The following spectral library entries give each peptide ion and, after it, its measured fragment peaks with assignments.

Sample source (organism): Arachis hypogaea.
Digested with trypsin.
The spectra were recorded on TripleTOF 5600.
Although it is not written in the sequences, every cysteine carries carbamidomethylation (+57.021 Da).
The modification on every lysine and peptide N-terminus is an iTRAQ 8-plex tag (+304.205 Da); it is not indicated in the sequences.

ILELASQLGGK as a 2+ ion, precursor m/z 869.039
```
136.073 21
141.092 14
143.102 17
145.097 15
147.110 14
163.111 14
175.117 16
191.110 19
201.181 52
219.187 21
219.199 18
255.085 19
259.094 37
305.211 32 [whole tag]
372.174 21
418.283 34
418.298 47 [b1]
451.304 27
451.320 21 [y1]
451.332 19
508.342 14 [y2]
565.348 16
565.371 16 [y3]
660.423 21 [b3]
660.445 14
678.448 21 [y4]
735.405 14
811.500 14
844.538 25 [b5]
851.448 12
923.495 18
997.528 12
998.558 12
1022.583 13
1125.533 21
1238.600 12
1319.767 13 [y10]
1319.806 17
1432.843 26
1737.106 100
```
Certainty: very strong, 99%

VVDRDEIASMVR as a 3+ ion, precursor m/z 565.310
```
110.071 43
130.066 10
136.074 27
141.092 13
143.099 19
145.101 19
147.109 11
158.092 16 [y1-NH3]
159.101 19
161.110 13
163.109 19
165.117 10
175.118 62 [y1]
201.181 66
203.182 22
215.120 11
219.192 28
221.194 12
257.160 11 [y2-NH3]
305.206 23
323.226 19
330.150 10
404.270 27
404.291 19
451.315 35
452.299 10
492.259 12 [y4]
563.301 25 [y5]
618.365 11 [b3]
645.355 13 [b9²⁺]
676.376 16 [y6]
714.348 11
889.491 11 [b5]
1018.553 15 [b6]
1076.540 19 [y9]
1076.582 17
1089.591 17
1271.691 12 [b9-H2O]
1389.709 18
1693.917 100 [p]
```
Certainty: very strong, 99%

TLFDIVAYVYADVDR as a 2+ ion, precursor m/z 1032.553
```
136.077 7 [Y immonium]
143.107 7
145.104 9
175.117 9 [y1]
201.183 10
219.190 13
246.151 9
255.087 20
259.091 13
317.188 9
369.203 8
388.251 7
389.213 12 [y3]
406.267 10 [b1]
451.325 8
562.335 7
663.303 7
738.342 11 [y6]
780.406 8
781.433 11 [b4]
781.463 8
816.411 7
894.517 15 [b5]
924.502 7
931.539 7
993.587 7 [b6]
996.484 8
1019.611 13
1023.557 12 [p-H2O²⁺]
1064.647 8 [b7]
1071.507 7 [y9]
1071.560 8
1132.704 8
1170.600 21 [y10]
1227.693 7 [b8]
1283.618 7
1283.714 8
1284.673 14
1398.683 7 [y12]
2064.122 100
```
Certainty: very strong, 99%